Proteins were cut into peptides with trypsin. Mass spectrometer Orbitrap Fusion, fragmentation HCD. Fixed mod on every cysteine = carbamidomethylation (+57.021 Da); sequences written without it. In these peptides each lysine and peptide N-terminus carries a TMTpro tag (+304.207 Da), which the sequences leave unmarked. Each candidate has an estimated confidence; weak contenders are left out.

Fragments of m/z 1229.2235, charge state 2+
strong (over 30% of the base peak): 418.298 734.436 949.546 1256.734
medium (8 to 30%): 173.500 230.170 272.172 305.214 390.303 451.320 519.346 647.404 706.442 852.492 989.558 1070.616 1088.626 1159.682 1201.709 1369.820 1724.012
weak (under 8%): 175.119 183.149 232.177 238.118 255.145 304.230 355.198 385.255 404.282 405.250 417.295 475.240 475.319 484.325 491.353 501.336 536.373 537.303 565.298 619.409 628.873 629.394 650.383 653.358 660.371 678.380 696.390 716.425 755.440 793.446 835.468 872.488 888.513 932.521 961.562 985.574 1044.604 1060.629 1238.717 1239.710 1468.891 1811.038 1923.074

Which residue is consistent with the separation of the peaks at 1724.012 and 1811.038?
Between the peaks lies a gap of 87.026, matching serine (S), for which the residue mass is 87.032.

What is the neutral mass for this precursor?
That works out to 2456.432 Da: (m/z − 1.00728) × 2.

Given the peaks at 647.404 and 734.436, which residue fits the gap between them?
The step is 87.032; serine (S) has residue mass 87.032 and matches it.

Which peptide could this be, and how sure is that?
ITQSPGTVIPPLPPPSSVLPR
ID confidence: almost certain

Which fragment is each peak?
175.119 (y1) | 255.145 (y2-NH3) | 272.172 (y2) | 305.214 (cleaved tag) | 355.198 (int(PGTV)) | 385.255 (y3) | 390.303 (a1) | 405.250 (int(PPLP)) | 418.298 (b1) | 484.325 (y4) | 491.353 (a2) | 501.336 (b2-H2O) | 519.346 (b2) | 565.298 (int(PPPSSV)) | 619.409 (a3) | 628.873 (y12²⁺) | 629.394 (b3-H2O) | 647.404 (b3) | 706.442 (a4) | 716.425 (b4-H2O) | 734.436 (b4) | 755.440 (y7) | 835.468 (y8-NH3) | 852.492 (y8) | 888.513 (b6) | 932.521 (y9-NH3) | 949.546 (y9) | 961.562 (a7) | 989.558 (b7) | 1060.629 (a8) | 1070.616 (b8-H2O) | 1088.626 (b8) | 1159.682 (y11) | 1201.709 (b9) | 1238.717 (y12-H2O) | 1239.710 (y12-NH3) | 1256.734 (y12) | 1369.820 (y13) | 1468.891 (y14) | 1724.012 (y17) | 1811.038 (y18)

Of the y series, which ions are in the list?
y1, y2, y3, y4, y7, y8, y9, y11, y12, y13, y14, y17 and y18.